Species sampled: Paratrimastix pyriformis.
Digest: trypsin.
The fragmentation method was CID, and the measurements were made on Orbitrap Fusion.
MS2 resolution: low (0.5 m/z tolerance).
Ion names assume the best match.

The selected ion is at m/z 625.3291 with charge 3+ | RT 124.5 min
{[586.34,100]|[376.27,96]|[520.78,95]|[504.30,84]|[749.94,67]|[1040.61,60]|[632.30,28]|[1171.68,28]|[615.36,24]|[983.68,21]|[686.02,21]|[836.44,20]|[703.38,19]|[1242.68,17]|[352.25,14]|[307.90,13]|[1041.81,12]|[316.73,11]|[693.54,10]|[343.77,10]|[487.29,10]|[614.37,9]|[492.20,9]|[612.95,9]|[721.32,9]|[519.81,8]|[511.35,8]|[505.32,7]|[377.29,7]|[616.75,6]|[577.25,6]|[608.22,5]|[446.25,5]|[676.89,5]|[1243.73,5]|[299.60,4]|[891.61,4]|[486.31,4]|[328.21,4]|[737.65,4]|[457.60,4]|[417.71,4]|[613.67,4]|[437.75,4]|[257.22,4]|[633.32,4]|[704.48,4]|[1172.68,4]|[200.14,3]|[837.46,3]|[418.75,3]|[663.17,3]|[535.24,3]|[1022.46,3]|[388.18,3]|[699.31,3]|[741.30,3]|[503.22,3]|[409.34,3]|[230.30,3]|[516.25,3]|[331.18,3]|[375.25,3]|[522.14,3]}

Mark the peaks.
376.27 is y1; 504.30 is y2; 632.30 is y3; 316.73 is y3(2+); 703.38 is y4; 352.25 is y4(2+); 417.71 is y5(2+); 891.61 is y6; 446.25 is y6(2+); 519.81 is y7(2+); 608.22 is b3; 721.32 is b4; 836.44 is b5; 983.68 is b6; 492.20 is b6(2+); 1040.61 is b7; 520.78 is b7(2+); 1171.68 is b8; 586.34 is b8(2+); 1242.68 is b9; 686.02 is b10(2+); 749.94 is b11(2+); 486.31 is y2-18; 487.29 is y2-17; 614.37 is y3-18; 615.36 is y3-17; 1022.46 is b7-18; 612.95 is b9-18(2+); 676.89 is b10-18(2+); 693.54 is a4; 377.29 is y1 13C; 505.32 is y2 13C; 633.32 is y3 13C; 704.48 is y4 13C; 837.46 is b5 13C; 1172.68 is b8 13C; 1243.73 is b9 13C

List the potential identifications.
1. [TMT6plex]-AC[Carbamidomethyl]FLDFGMAQQK[TMT6plex] | very high

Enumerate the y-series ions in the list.
y1, y2, y3, y4, y5, y6 and y7.

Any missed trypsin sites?
Missed sites: 0.

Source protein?
glutamine--tRNA ligase (PAPYR_2615, A0ABQ8URK0), residues 260 to 271.

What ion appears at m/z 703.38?
The annotation at m/z 703.38 is y4, which stands for the last 4 residues (AQQK), charge 1+.